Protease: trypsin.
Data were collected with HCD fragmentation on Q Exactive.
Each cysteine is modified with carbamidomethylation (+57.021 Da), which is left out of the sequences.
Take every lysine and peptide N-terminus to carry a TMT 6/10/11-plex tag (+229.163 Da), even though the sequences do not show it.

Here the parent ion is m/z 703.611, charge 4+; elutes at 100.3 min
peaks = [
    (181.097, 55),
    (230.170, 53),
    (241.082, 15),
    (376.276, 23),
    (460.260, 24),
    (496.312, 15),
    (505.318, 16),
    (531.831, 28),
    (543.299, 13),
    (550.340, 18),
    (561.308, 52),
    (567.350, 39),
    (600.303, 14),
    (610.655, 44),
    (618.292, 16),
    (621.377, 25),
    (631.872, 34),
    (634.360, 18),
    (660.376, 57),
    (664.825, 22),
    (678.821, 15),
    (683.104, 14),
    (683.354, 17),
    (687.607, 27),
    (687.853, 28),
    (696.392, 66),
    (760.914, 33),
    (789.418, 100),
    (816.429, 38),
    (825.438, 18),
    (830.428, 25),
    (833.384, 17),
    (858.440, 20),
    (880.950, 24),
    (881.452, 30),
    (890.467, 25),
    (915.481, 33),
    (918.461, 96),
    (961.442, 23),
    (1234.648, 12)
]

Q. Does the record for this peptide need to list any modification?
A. Yes. Present: oxidation on M8.

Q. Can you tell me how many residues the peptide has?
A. Peptide length = 18 residues.

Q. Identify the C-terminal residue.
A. Lysine (K).

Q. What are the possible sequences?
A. {"TETVEEPM[Oxidation]EEEEAAKEEK": 0.90}

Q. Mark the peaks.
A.
230.170  whole tag
376.276  y1
460.260  b2
496.312  y4++
505.318  y2
531.831  y5++
543.299  b3-H2O
561.308  b3
567.350  y6++
631.872  y7++
634.360  y3
660.376  b4
687.607  precursor-CH4SO++++
687.853  precursor-CH4SO++++ 13C
696.392  y8++
760.914  y9++
789.418  b5
816.429  y10-H2O++
825.438  y10++
890.467  a6
918.461  b6

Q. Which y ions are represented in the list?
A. y1, y2, y3, y4, y5, y6, y7, y8, y9 and y10.